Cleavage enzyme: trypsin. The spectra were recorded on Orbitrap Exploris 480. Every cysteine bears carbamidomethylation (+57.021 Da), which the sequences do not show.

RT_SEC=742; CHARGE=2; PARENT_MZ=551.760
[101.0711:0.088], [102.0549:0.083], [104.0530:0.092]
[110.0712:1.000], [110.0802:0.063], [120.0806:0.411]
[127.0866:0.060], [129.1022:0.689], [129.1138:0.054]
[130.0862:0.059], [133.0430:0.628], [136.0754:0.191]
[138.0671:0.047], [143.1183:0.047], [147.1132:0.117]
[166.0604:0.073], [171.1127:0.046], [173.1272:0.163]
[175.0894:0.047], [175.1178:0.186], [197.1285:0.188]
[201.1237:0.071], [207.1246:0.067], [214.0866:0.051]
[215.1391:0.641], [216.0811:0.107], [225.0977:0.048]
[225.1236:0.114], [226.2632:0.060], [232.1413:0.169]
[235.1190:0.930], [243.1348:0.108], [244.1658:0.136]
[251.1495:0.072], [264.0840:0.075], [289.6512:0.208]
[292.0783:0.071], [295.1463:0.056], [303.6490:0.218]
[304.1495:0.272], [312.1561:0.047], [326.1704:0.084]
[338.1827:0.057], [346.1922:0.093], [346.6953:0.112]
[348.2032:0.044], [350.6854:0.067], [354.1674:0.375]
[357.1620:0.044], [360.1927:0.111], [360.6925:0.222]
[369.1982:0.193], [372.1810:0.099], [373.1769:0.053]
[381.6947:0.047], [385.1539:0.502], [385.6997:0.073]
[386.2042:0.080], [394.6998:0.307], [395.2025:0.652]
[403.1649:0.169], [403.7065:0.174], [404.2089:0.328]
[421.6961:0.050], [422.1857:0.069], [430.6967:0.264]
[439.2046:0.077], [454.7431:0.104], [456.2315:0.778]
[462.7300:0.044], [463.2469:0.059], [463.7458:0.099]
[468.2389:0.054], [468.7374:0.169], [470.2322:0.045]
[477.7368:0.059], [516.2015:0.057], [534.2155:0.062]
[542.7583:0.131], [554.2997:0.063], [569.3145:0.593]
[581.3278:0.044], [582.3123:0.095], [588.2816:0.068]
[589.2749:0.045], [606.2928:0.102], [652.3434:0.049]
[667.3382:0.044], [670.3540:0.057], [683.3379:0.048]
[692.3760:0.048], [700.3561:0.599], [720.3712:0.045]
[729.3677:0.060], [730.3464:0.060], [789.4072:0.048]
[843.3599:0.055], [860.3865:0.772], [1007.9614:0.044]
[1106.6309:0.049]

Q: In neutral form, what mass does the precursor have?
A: Result 1101.505 Da; calc: (m/z − 1.00728) × 2.

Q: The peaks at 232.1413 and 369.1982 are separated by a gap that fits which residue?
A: Peak-to-peak difference 137.0569; matches histidine (H), residue mass 137.0589.

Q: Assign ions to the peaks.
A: 175.1178 -> y1 +R, 232.1413 -> y2 +G, 369.1982 -> y3 +H, 456.2315 -> y4 +S, 569.3145 -> y5 +I, 700.3561 -> y6 +M, 350.6854 -> y6 2+, 860.3865 -> y7 +C, 430.6967 -> y7 2+, 243.1348 -> b2 +EL, 403.1649 -> b3 +C, 439.2046 -> y4-NH3, 683.3379 -> y6-NH3, 843.3599 -> y7-NH3, 421.6961 -> y7-H2O 2+, 422.1857 -> y7-NH3 2+, 225.1236 -> b2-H2O, 385.1539 -> b3-H2O, 516.2015 -> b4-H2O, 102.0549 -> a1, 215.1391 -> a2, 542.7583 -> prec-H2O 2+, 173.1272 -> internal IS-CO, 201.1237 -> internal IS, 225.0977 -> internal SH, 264.0840 -> internal CM-CO, 292.0783 -> internal CM, 338.1827 -> internal ISH, 395.2025 -> internal ISHG, 104.0530 -> Imm-M, 110.0712 -> Imm-H, 129.1138 -> Imm-R, 133.0430 -> Imm-C(cam)

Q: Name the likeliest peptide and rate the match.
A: ELCMISHGR
Est. probability: 99%
Not ruled out: -

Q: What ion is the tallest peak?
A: Peak at m/z 110.0712, assigned Imm-H: the immonium ion of histidine.

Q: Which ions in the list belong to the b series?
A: b2 and b3.

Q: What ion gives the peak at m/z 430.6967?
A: m/z 430.6967 = y7 2+; the last 7 residues (CMISHGR), charge 2+.